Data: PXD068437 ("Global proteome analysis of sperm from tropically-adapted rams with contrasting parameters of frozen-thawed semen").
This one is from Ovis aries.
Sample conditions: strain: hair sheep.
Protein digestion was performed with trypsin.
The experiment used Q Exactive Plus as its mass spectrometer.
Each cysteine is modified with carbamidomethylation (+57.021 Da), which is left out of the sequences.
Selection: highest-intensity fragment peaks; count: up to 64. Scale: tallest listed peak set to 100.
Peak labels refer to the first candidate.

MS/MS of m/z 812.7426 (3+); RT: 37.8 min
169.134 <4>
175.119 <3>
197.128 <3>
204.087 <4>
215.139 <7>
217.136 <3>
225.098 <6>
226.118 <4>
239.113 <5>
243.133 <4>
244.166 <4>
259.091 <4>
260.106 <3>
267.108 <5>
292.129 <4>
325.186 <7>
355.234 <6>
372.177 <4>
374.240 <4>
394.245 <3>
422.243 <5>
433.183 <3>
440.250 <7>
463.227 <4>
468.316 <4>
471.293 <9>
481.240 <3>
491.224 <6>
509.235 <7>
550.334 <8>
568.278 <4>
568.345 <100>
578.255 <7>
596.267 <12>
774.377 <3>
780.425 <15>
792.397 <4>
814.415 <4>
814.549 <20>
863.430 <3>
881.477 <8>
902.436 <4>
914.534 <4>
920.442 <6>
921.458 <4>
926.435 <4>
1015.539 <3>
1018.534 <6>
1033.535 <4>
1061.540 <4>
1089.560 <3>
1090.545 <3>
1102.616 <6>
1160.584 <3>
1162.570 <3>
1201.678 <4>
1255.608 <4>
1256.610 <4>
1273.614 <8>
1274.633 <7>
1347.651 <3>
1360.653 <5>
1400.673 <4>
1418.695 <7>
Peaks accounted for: y4 at 374.240; y5 at 471.293; y6 at 568.345; y8 at 780.425; y9 at 881.477; y10 at 1018.534; y11 at 1089.560; y13 at 1274.633; b2 at 243.133; b3 at 372.177; b4 at 509.235; b5 at 596.267; b7 at 792.397; b8 at 920.442; b9 at 1033.535; b10 at 1162.570; b12 at 1347.651; b13 at 1418.695; y16-NH3++ at 814.415; b4-H2O at 491.224; b5-H2O at 578.255; b7-H2O at 774.377; b8-H2O at 902.436; b13-H2O at 1400.673; b17-NH3++ at 926.435; a2 at 215.139; a4 at 481.240; internal PV-CO at 169.134; internal PV at 197.128; internal HS at 225.098; internal HT at 239.113; internal EH at 267.108; internal PVQ at 325.186; internal PPGGI at 422.243
Sequence: ELEHSPVQLENAAHTPDPPGGIK
Confidence in the match: 0.99
Alternative assignments: none close
PTMs: none | Elemental formula: C106H166N30O36 | Error: -0.9 ppm | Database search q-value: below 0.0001 | Measured neutral mass: 2435.206 Da